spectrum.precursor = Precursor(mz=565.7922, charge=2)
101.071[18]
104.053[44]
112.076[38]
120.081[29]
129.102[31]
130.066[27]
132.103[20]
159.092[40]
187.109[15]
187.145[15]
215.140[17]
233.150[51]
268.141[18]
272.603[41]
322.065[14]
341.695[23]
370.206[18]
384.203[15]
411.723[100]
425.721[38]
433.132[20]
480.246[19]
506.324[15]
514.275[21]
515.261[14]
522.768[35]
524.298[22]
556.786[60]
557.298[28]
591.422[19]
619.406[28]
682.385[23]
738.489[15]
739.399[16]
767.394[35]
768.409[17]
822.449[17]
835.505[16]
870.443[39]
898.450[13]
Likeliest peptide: (-17.03)-QRQKWGMTI
ID confidence: 99%
PTMs: cyclisation to pyroglutamate on the N-terminus | Chemical formula: C50H79N15O13S | Precursor error: -0.4 ppm | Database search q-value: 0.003 | Source protein: Zinc finger protein 22 (ZNF22, P17026) | Observed mass: 1129.570 Da | Order not fixed by the main ion series: Q1-R2, Q3-K4, W5-G6
Ions assigned:
101.071[18] "imm. Q"
104.053[44] "imm. M"
112.076[38] "?"
120.081[29] "?"
129.102[31] "?"
130.066[27] "?"
132.103[20] "y(1)"
159.092[40] "imm. W"
187.109[15] "?"
187.145[15] "?"
215.140[17] "y(2)-18"
233.150[51] "y(2)"
268.141[18] "b(2)"
272.603[41] "?"
322.065[14] "?"
341.695[23] "?"
370.206[18] "?"
384.203[15] "b(6)(2+)"
411.723[100] "?"
425.721[38] "?"
433.132[20] "?"
480.246[19] "?"
506.324[15] "?"
514.275[21] "?"
515.261[14] "?"
522.768[35] "?"
524.298[22] "b(4)"
556.786[60] "parent-18(2+)"
557.298[28] "?"
591.422[19] "?"
619.406[28] "?"
682.385[23] "?"
738.489[15] "?"
739.399[16] "a(6)"
767.394[35] "b(6)"
768.409[17] "?"
822.449[17] "?"
835.505[16] "?"
870.443[39] "a(7)"
898.450[13] "b(7)"

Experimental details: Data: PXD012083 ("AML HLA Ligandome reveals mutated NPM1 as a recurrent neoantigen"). Sample organism: Homo sapiens. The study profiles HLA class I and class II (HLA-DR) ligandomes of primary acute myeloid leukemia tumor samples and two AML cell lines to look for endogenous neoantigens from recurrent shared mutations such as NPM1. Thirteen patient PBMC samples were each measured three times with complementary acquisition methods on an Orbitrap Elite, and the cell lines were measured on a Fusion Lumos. Experimental condition: material: peripheral blood mononuclear cells; clinical group: acute myeloid leukemia; extract: HLA-bound peptides (immunoprecipitation). No protease step here; the peptides were measured undigested. Which fragmentation method? HCD.